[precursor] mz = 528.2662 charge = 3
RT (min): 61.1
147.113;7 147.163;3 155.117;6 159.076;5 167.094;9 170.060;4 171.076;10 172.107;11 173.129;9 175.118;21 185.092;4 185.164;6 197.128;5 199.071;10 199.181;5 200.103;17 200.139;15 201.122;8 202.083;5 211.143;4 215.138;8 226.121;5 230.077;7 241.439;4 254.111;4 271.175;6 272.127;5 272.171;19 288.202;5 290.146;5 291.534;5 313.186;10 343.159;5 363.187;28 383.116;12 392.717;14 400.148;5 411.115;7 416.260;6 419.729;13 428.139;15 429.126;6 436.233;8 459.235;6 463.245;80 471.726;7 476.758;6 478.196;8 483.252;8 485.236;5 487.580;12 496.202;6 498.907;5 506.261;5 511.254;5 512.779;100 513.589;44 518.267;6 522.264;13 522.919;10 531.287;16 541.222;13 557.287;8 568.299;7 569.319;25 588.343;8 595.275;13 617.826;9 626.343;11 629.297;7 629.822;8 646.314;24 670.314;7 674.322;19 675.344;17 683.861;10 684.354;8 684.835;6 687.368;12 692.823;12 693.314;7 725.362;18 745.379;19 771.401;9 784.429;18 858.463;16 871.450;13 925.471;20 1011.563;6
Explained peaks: y1 175.118 | y2 288.202 | y3 416.260 | y4 531.287 | y5 725.362 | y5++ 363.187 | y6++ 419.729 | y7++ 463.245 | y8++ 512.779 | y9++ 569.319 | y10++ 626.343 | y11++ 683.861 | y2-NH3 271.175 | y10-NH3++ 617.826 | y11-NH3++ 675.344 | b2-H2O 199.071 | b4-H2O 428.139 | b4-NH3 429.126 | b5-H2O 541.222 | parent-H2O+++ 522.264 | internal SL-CO 173.129 | internal SL 201.122 | internal DN-CO 202.083 | internal DN 230.077 | internal DNL 343.159
Peptide matches:
* ESDNLVSLH[+57.0215]DQIR (fairly high)
Molecular formula: C65H107N21O25
Precursor error: +1.3 ppm
Share of listed intensity explained: 43%
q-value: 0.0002
Neutral mass: 1581.777 Da
Stretches of unproven order: E1-S2

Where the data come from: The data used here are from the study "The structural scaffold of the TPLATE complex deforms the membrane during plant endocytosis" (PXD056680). Origin (species): Arabidopsis thaliana. The digestion used trypsin.